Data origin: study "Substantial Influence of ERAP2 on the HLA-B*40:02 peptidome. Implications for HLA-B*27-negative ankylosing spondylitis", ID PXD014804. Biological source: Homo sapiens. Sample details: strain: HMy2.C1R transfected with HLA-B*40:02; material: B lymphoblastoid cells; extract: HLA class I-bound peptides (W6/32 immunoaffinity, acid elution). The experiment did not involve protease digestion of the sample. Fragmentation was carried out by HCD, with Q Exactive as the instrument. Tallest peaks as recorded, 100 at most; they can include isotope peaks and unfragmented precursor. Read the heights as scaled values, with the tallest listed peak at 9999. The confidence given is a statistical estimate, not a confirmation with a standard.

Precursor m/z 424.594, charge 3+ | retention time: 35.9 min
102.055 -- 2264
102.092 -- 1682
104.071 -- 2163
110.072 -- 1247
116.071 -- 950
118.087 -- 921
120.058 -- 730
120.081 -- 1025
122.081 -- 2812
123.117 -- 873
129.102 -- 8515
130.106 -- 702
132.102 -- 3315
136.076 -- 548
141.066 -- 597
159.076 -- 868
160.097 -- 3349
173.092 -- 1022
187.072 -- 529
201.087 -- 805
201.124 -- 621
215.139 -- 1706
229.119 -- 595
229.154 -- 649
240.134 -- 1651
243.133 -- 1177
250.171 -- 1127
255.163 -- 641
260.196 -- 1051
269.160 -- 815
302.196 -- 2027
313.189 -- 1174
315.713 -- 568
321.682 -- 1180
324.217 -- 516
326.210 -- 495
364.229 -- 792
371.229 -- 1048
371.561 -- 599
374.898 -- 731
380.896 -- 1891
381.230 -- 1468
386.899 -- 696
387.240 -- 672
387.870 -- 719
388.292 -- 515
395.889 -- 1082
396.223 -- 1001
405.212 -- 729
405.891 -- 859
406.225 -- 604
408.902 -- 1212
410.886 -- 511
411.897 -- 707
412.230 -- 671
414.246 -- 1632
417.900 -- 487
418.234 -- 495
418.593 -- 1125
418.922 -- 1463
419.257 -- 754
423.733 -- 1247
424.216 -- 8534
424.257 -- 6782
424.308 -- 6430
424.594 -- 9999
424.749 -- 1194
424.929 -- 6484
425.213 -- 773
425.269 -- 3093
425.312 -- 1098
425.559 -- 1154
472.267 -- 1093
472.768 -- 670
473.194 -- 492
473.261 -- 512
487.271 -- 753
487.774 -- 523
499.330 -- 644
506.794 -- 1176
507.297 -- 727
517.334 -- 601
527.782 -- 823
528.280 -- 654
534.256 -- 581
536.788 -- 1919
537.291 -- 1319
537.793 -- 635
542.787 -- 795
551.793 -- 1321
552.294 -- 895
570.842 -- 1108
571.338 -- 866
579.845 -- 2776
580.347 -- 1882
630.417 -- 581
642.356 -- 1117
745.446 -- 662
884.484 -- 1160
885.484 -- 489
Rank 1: REKIDLEKKL
How sure: 0.99
Next best: none found
Modified residues: none
Molecular formula: C56H102N16O17
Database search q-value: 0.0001
Measured neutral mass: 1270.760 Da
Order taken from the database: R1-K3
Ions assigned: Imm-E at 102.055 | y1 at 132.102 | b4-H2O 2+ at 255.163 | y2 at 260.196 | y5 2+ at 315.713 | b5 2+ at 321.682 | int(EKI) at 371.229 | y3 at 388.292 | b3 at 414.246 | parent-H2O 3+ at 418.593 | parent-NH3 3+ at 418.922 | parent-NH3 3+ 13C at 419.257 | parent 3+ at 424.594 | parent 3+ 13C at 424.929 | b8 2+ at 506.794 | b8 2+ 13C at 507.297 | y4 at 517.334 | b9 2+ at 570.842 | b9 2+ 13C at 571.338 | y5 at 630.417 | b5 at 642.356 | y6 at 745.446 | b7 at 884.484 | b7 13C at 885.484